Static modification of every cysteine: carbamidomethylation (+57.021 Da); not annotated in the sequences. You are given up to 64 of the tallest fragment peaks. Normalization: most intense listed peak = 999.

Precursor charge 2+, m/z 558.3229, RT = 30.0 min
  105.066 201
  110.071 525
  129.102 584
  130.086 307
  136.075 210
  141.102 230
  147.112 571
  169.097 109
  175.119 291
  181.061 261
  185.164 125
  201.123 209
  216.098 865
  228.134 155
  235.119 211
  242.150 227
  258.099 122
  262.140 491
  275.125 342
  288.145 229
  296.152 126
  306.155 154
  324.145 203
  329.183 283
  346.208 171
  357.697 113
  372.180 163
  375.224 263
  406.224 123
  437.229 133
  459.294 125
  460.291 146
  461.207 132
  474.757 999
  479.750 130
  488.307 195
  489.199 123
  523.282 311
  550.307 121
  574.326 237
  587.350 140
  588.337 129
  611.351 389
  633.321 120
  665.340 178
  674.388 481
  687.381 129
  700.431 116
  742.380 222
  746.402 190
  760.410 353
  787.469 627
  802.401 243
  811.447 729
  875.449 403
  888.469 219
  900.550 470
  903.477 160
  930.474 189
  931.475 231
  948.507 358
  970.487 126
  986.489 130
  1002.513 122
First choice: SQLSIQLAQK
Reliability: almost certain, 99%
Runners-up: none
Theoretical neutral mass: 1114.6346 Da
Source protein: tRNA dimethylallyltransferase (MOD5, P07884)
Measured neutral mass: 1114.631 Da
Interpreted peaks: y1 at 147.11, y3 at 346.21, y4 at 459.29, y5 at 587.35, y6 at 700.43, y7 at 787.47, y8 at 900.55, b2 at 216.10, b3 at 329.18, y1-H2O at 129.10, y1-NH3 at 130.09

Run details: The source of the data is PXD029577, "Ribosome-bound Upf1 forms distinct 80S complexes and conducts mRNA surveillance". Organism: Saccharomyces cerevisiae. Conditions of this sample: method: Orbitrap Fusion Lumos, C-terminal FLAG tag dataset. For digestion, trypsin was used.